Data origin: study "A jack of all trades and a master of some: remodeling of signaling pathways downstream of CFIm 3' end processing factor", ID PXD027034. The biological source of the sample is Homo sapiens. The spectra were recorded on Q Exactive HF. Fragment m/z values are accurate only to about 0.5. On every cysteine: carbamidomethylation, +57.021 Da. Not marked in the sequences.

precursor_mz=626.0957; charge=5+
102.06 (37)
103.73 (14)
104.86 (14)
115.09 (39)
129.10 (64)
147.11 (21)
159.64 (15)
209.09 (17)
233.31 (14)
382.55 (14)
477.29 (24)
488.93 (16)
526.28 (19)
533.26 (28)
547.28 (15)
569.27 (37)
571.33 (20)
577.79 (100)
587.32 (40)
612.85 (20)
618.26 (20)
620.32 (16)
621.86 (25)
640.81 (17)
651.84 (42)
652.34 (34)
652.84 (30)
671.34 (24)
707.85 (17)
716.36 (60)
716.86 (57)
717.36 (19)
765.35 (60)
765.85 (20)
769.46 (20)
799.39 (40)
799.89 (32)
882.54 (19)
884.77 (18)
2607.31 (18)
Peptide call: unidentified